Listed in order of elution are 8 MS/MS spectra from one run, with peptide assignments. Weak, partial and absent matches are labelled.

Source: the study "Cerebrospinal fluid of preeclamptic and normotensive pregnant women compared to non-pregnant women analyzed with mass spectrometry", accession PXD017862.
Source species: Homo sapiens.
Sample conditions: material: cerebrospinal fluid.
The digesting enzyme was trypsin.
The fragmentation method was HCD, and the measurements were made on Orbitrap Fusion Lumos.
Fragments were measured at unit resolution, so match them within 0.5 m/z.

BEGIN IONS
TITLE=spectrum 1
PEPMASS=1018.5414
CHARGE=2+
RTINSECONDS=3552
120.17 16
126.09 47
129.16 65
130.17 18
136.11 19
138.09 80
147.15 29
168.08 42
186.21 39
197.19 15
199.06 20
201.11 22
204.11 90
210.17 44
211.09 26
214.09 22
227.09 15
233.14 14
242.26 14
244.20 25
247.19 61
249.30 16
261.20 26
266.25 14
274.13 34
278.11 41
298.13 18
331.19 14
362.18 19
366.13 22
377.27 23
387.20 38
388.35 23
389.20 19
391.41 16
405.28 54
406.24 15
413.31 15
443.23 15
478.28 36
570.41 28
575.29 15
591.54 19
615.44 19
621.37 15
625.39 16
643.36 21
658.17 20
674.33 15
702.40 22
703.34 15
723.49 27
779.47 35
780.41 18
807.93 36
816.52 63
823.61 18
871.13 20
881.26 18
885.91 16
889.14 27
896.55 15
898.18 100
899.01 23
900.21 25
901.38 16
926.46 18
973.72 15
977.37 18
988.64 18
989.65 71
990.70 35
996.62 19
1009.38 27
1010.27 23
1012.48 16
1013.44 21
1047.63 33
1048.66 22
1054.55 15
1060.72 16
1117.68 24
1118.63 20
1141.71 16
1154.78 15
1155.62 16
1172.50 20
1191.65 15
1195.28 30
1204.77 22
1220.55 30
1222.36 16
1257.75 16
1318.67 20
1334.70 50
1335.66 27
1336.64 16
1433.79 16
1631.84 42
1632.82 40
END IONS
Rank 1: KIYPTVNCQPLGMISLMK
Certainty: confident
PTMs: none; Precursor error: +0.7 ppm; Cleavages seen: 13 of 17; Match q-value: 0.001; From protein: Kininogen-1 (KNG1, P01042); Residues the ladder does not order: K1-I2, P4-T5, P10-L11, G12-M13
Fragment assignments:
mz,ion
898.18,y16++
989.65,y9+
129.16,y1-H2O+
816.52,b7+
405.28,b3+
1334.70,y12+
1631.84,y15+
278.11,y2+
1632.82,y15+ M+1
387.20,b3-H2O+
478.28,y4+
779.47,y7+
990.70,y9+ M+1
1047.63,b9+
1220.55,y11+
147.15,y1+
1335.66,y12+ M+1
261.20,y2-NH3+
1117.68,y10+
377.27,a3+
1048.66,b9+ M+1
702.40,b6+
1118.63,y10+ M+1
136.11,Imm-Y
591.54,y5+
780.41,y7+ M+1
823.61,b15++
1257.75,b11+
1433.79,y13+
391.41,y3+
406.24,b3+ M+1
242.26,b2+

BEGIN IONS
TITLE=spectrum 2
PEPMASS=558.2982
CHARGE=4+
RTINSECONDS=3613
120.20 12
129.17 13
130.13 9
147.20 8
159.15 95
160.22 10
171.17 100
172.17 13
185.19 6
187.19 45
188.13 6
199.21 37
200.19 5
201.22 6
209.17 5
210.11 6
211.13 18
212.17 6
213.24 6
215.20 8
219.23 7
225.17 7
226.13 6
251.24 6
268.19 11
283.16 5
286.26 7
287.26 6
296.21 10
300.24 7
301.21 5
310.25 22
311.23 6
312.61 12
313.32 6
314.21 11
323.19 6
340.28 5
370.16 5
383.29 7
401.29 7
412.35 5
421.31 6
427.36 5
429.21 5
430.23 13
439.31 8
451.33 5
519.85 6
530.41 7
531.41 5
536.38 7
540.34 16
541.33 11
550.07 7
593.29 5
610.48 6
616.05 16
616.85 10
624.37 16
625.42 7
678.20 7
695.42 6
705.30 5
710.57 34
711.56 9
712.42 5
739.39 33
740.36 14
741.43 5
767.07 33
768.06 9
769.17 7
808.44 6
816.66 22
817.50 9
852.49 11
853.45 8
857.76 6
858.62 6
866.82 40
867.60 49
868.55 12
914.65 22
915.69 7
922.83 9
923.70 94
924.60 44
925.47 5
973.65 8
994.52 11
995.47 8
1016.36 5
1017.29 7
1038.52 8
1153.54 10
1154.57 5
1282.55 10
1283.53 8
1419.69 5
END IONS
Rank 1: VVSVLTVLHQ[Deamidated]DWLN[Deamidated]GKEYK
Certainty: probable
PTMs: deamidation on Q10 and deamidation on N14; Precursor error: -2.0 ppm; Cleavages seen: 16 of 18; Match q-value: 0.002; Residues the ladder does not order: G15-K16
Fragment assignments:
mz,ion
171.17,a2+
159.15,Imm-W
923.70,y15++
866.82,y14++
199.21,b2+
710.57,y11++
739.39,y6+
767.07,y12++
310.25,y2+
914.65,y15-H2O++
816.66,y13++
616.05,y15+++
624.37,y5+
740.36,y6+ M+1
129.17,y1-H2O+
852.49,y7+
268.19,b3-H2O+
1153.54,y9+
1282.55,y10+
1283.53,y10+ M+1
1038.52,y8+
439.31,y3+
147.20,y1+
853.45,y7+ M+1
625.42,y5+ M+1
286.26,b3+
421.31,y3-H2O+
519.85,y8++
1154.57,y9+ M+1
1419.69,y11+

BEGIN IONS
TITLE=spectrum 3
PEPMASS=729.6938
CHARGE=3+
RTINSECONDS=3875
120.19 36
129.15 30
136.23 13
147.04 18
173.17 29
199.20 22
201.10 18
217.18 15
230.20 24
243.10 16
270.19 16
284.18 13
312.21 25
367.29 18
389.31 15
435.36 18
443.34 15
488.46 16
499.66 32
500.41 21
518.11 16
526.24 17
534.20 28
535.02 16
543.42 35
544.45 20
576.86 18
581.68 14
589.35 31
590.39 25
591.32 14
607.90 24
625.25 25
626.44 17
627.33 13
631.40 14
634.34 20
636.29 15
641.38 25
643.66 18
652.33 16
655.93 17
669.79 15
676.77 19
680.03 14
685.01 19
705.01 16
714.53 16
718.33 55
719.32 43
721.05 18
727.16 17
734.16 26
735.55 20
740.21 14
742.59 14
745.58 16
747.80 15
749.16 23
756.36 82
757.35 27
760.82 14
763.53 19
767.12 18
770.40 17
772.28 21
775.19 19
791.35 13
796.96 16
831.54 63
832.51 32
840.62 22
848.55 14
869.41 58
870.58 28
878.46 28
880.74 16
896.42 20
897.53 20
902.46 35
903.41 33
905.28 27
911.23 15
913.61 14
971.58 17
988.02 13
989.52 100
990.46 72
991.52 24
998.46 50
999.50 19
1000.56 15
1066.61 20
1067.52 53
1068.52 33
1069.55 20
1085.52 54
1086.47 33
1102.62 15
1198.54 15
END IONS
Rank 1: RPEDQ[Deamidated]ELESLSAIEAELEK
Certainty: probable
PTMs: deamidation on Q5; Precursor error: +0.2 ppm; Cleavages seen: 11 of 18; From protein: Chromogranin-A (CHGA, P10645); Residues the ladder does not order: R1-E6, A15-E16, L17-E18
Fragment assignments:
mz,ion
989.52,y9+
756.36,b6+
990.46,y9+ M+1
831.54,y7+
869.41,b7+
718.33,y6+
1085.52,b9+
1067.52,b9-H2O+
998.46,b8+
902.46,y8+
543.42,b9++
1068.52,b9-H2O+ M+1
1086.47,b9+ M+1
499.66,b8++
832.51,y7+ M+1
589.35,y5+
129.15,a1+ or y1-H2O+
870.58,b7+ M+1
757.35,b6+ M+1
735.55,b13++
999.50,b8+ M+1
435.36,b7++
147.04,y1+
1198.54,b10+
389.31,y3+
1102.62,y10+

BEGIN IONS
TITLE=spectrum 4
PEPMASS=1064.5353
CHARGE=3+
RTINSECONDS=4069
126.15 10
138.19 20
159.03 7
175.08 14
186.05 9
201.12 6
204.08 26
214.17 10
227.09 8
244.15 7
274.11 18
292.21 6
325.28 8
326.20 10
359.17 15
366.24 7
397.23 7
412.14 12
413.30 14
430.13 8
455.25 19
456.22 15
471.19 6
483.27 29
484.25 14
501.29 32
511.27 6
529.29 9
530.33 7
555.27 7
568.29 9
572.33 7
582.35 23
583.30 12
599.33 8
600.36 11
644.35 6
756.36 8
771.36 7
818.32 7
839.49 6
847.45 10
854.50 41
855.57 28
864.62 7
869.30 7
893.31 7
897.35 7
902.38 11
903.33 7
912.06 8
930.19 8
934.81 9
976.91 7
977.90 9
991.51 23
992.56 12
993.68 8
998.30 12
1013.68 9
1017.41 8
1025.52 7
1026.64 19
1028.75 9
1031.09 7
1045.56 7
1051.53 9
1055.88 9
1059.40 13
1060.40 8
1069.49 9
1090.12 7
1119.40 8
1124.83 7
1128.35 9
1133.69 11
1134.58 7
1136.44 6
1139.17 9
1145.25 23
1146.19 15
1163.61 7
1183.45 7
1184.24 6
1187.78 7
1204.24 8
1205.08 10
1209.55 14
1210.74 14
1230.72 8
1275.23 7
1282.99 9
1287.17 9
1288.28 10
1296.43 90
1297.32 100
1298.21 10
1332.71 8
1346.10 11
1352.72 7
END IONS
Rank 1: GTEAAAVPEVELSDQPEN[Deamidated]TFLHPIIQIDR picked at isotope +1
Certainty: likely
Next best: GTEAAAVPEVELSDQ[Deamidated]PEN[Deamidated]TFLHPIIQIDR (unlikely)
From protein: Thyroxine-binding globulin (SERPINA7, P05543)
Fragment assignments, taking the likeliest candidate:
mz,ion
1296.43,y22++
854.50,y7+
501.29,b6+
483.27,b6-H2O+
855.57,y7+ M+1
582.35,b7-H2O+
991.51,y8+
359.17,b4+
175.08,y1+
992.56,y8+ M+1
583.30,b7-H2O+ M+1
412.14,b5-H2O+
1133.69,y19++
600.36,b7+
847.45,y14++
1287.17,y22-H2O++
430.13,b5+
756.36,y19+++
1352.72,y11+
159.03,b2+
572.33,a7+
644.35,y5+

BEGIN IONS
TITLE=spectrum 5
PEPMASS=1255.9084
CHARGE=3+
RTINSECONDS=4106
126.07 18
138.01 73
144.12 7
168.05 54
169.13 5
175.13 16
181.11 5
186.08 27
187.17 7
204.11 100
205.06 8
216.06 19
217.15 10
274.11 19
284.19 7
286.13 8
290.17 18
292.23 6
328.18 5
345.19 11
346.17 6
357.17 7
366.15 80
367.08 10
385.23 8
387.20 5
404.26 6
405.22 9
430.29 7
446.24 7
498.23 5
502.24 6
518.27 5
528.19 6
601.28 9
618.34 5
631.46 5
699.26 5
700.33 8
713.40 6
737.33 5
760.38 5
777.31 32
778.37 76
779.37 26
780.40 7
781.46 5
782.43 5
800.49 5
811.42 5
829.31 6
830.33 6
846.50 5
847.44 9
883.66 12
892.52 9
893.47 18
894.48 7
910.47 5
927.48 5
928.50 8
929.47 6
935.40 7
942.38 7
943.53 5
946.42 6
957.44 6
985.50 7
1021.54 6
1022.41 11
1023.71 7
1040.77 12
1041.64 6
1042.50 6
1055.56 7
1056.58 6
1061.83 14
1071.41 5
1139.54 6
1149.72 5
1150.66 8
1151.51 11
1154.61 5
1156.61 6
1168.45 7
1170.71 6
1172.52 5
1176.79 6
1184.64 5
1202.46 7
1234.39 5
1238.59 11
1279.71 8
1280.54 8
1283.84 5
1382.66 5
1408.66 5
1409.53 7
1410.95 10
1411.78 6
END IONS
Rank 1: SQETGDLDVGGLQETDKIIEVEEEQEDPYLN[Deamidated]DR picked at isotope +1
Certainty: possible
Next best: SQETGDLDVGGLQETDKIIEVEEEQ[Deamidated]EDPYLN[Deamidated]DR (unlikely); SQETGDLDVGGLQ[Deamidated]ETDKIIEVEEEQEDPYLN[Deamidated]DR (unlikely)
From protein: Fibulin-1 (FBLN1, P23142)
Fragment assignments, taking the likeliest candidate:
mz,ion
366.15,b7++
778.37,y6+
779.37,y6+ M+1
216.06,b2+
893.47,y7+
290.17,y2+
175.13,y1+
883.66,y14++
1022.41,y8+
345.19,b3+
1410.95,y24++
601.28,b6-NH3+
405.22,y3+
1150.66,y9+
446.24,b4+
894.48,y7+ M+1
713.40,b7-H2O+
829.31,b8-NH3+
1408.66,y11+
618.34,b6+
760.38,y6-H2O+
518.27,y4+
1154.61,b12-H2O+
927.48,b9-H2O+
846.50,b8+
1172.52,b12+
387.20,y3-H2O+

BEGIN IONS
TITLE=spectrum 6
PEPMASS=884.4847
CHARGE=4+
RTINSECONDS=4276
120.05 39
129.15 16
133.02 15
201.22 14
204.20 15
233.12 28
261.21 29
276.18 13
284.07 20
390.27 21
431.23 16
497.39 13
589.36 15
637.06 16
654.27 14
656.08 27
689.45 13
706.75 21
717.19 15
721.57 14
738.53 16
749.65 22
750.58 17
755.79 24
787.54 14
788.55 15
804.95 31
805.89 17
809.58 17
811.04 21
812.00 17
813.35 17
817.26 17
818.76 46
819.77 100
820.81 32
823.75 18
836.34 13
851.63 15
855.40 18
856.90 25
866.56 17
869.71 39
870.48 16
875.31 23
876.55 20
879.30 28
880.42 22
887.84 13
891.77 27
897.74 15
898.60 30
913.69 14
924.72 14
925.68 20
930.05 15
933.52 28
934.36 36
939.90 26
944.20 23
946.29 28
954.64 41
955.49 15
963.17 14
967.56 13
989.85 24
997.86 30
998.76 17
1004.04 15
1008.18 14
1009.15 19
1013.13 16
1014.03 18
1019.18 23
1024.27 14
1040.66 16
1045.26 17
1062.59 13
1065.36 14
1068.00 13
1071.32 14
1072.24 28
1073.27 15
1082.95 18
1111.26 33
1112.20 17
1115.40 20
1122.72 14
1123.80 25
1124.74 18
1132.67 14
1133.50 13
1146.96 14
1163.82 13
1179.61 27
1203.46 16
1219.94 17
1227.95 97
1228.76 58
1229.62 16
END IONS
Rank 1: LFEFSLDDLPSEFQQVNITPSKFILKPRPK picked at isotope +1
Certainty: confident
PTMs: none; Cleavages seen: 10 of 29; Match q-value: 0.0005; From protein: Disintegrin and metalloproteinase domain-containing protein 22 (ADAM22, Q9P0K1); Residues the ladder does not order: L1-F2, F4-D8, P10-E12, V16-F23, L25-K26, P27-K30
Fragment assignments:
mz,ion
1227.95,y21++
818.76,y21+++
120.05,Imm-F
869.71,y15++
997.86,y17++
261.21,b2+
933.52,y16++ or y24+++
233.12,a2+
390.27,b3+
129.15,y1-H2O+
738.53,y6+
851.63,y7+
1071.32,y18++
967.56,b8+
497.39,y4+

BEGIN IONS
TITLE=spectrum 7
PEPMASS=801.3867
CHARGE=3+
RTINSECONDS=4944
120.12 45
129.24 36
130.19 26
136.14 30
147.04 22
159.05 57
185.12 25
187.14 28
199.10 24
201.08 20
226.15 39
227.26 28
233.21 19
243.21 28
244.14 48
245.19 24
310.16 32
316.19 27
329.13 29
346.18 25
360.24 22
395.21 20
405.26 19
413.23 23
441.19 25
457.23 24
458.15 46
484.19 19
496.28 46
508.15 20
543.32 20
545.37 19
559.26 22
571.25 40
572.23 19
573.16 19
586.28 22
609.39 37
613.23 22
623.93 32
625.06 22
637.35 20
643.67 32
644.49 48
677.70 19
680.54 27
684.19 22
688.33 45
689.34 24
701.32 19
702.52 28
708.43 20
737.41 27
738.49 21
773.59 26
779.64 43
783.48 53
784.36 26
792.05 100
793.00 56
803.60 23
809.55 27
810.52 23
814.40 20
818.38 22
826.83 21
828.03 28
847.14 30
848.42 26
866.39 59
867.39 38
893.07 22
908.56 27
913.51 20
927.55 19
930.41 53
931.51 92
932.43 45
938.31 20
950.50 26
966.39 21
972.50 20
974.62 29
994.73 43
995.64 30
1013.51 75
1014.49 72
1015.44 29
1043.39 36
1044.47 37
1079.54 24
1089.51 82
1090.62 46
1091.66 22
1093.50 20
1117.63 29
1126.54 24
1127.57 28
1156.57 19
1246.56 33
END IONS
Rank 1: SMGGKEDLIWELLNQAQEHFG
Certainty: confident
PTMs: none; Precursor error: +0.4 ppm; Cleavages seen: 8 of 20; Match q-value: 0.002; From protein: Serotransferrin (TF, P02787); Residues the ladder does not order: S1-L8, N14-Q15, A16-E18, H19-G21
Fragment assignments:
mz,ion
931.51,b9+
159.05,Imm-W
930.41,y8+
688.33,y6+
120.12,Imm-F
932.43,b9+ M+1
1043.39,y9+
1246.56,b11+
623.93,b11++
643.67,y11++
1117.63,b10+
680.54,b12++
689.34,y6+ M+1
818.38,b8+
559.26,b10++
360.24,y3+
913.51,b9-H2O+ or y8-NH3+
201.08,b2-H2O+
1156.57,y10+

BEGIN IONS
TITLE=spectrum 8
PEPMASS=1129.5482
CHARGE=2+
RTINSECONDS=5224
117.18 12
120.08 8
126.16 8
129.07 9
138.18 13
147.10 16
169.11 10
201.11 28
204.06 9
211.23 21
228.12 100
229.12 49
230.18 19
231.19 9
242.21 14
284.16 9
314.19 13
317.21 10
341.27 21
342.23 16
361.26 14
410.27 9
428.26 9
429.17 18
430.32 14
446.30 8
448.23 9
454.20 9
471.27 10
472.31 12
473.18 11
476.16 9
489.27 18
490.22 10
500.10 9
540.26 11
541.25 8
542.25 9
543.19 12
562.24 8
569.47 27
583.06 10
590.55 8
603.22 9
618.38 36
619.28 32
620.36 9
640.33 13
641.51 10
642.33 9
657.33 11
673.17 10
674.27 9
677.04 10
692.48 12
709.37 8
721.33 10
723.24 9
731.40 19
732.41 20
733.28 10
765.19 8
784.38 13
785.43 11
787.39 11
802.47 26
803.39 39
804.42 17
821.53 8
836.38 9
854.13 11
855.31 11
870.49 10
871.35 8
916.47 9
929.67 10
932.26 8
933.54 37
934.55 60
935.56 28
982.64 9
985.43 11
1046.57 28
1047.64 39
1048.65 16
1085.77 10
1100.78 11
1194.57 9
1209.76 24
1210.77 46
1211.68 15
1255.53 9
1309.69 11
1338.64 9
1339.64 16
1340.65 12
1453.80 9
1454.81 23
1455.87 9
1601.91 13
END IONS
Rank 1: VQLSNDFDEYIMAIEQ[Deamidated]TIK
Certainty: possible
Fragment assignments:
mz,ion
228.12,b2+
934.55,y8+
1210.77,y10+
803.39,y7+
1047.64,y9+
935.56,y8+ M+1
1454.81,y12+
211.23,b2-NH3+
341.27,b3+
732.41,y6+
1048.65,y9+ M+1
1339.64,y11+
147.10,y1+
242.21,y2-H2O+
361.26,y3+
1601.91,y13+
640.33,b6-NH3+
472.31,y4-H2O+
1340.65,y11+ M+1
787.39,b7-NH3+
657.33,b6+
733.28,y6+ M+1
129.07,y1-H2O+
428.26,b4+
1455.87,y12+ M+1
542.25,b5+
410.27,b4-H2O+
1194.57,b10-NH3+
120.08,Imm-F